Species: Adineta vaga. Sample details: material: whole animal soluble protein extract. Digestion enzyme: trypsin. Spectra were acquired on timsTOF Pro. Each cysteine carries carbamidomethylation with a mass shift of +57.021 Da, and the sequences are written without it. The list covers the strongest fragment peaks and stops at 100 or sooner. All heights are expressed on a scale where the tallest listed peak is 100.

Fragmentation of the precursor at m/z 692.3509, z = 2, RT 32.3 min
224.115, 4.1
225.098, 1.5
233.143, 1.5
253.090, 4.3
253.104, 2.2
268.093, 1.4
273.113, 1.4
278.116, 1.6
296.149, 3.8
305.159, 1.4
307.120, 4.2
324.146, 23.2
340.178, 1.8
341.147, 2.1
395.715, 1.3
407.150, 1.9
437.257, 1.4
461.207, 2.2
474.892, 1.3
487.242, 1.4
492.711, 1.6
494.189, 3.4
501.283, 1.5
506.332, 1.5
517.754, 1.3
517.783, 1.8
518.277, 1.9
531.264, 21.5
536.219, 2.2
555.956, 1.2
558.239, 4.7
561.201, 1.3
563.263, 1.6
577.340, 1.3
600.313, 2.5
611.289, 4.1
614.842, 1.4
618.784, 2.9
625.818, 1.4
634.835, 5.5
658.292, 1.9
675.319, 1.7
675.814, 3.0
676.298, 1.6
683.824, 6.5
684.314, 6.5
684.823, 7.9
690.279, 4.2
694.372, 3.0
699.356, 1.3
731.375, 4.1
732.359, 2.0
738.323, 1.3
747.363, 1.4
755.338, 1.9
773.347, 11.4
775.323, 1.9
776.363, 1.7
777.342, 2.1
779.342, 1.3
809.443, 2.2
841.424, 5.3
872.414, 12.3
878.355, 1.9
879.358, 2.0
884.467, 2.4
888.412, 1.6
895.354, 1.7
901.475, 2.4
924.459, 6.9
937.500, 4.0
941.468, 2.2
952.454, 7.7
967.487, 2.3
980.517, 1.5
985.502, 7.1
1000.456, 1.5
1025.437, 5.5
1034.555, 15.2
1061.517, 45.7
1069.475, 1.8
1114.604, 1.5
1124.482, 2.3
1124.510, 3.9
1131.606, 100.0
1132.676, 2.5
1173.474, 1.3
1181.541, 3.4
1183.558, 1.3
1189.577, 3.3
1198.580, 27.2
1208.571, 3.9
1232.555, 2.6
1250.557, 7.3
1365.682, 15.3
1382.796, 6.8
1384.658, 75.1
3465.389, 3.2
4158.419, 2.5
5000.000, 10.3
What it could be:
* DHPPQDSTFVIK (0.99)
Molecular formula: C62H94N16O20
Monoisotopic mass: 1382.6830 Da
Error: +3.0 ppm
Bonds covered: 9 of 11
Measured neutral mass: 1382.687 Da
What each peak is: a2 at 225.098 | b2 at 253.090 | internal-PQD at 341.147 | y4 at 506.332 | y9^2 at 517.783 | b5-NH3 at 558.239 | y11-H2O^2 at 625.818 | y11^2 at 634.835 | internal-PQDSTF at 676.298 | p-NH3^2 at 683.824 | b6 at 690.279 | y7 at 809.443 | b8 at 878.355 | b8 13C at 879.358 | y8 at 937.500 | b9 at 1025.437 | y9 at 1034.555 | b10 at 1124.510 | y10 at 1131.606